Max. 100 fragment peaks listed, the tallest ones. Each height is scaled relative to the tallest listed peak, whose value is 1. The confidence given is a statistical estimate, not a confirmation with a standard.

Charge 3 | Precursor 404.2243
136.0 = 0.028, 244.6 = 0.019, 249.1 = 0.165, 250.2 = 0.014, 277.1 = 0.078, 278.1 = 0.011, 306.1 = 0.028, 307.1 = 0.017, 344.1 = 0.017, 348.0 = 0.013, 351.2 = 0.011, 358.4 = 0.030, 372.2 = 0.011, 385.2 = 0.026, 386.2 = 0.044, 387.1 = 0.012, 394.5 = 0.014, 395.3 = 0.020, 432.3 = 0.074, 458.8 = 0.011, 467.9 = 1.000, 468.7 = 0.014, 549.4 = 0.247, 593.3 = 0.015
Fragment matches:
432.3 y7^2+
467.9 y8^2+ +A
549.4 y9^2+ +Y
277.1 b2 +LY
249.1 a2
136.0 imm(Y)
Likeliest peptide: LYAFLDGQKR
Probability correct: 99%
PTMs: none; Formula: C56H87N15O15; Monoisotopic mass: 1209.6506 Da; Explained intensity: 83%; Bonds covered: 3 of 9; Precursor neutral mass: 1209.651 Da

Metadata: Proteolytic enzyme: trypsin. Tandem mass spectra were obtained on LTQ Orbitrap Velos by means of CID fragmentation. Fragment tolerance: 0.5 m/z.